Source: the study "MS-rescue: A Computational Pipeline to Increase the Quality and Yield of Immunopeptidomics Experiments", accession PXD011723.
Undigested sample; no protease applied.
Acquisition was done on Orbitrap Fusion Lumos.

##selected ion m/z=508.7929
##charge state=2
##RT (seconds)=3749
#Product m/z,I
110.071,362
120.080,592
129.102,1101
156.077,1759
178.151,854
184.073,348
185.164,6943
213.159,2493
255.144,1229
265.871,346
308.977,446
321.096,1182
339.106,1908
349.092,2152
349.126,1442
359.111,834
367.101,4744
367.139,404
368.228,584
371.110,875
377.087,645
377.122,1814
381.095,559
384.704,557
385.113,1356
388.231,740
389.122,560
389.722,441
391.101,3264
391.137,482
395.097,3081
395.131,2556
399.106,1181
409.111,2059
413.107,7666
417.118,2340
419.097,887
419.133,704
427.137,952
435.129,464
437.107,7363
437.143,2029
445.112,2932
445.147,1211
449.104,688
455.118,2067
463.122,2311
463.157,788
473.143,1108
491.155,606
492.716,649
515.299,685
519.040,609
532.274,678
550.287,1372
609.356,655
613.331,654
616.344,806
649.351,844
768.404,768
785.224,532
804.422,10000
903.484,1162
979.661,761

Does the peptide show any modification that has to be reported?
Nope.

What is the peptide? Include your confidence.
IVSTTFLVH
Est. probability: 99%

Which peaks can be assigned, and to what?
{"y1": 156.08, "y2": 255.14, "y3": 368.23, "y4": 515.30, "y5": 616.34, "y7": 804.42, "y8": 903.48, "b2": 213.16, "b6": 649.35, "a2": 185.16, "H immonium": 110.07, "F immonium": 120.08}

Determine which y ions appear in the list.
y1, y2, y3, y4, y5, y7 and y8.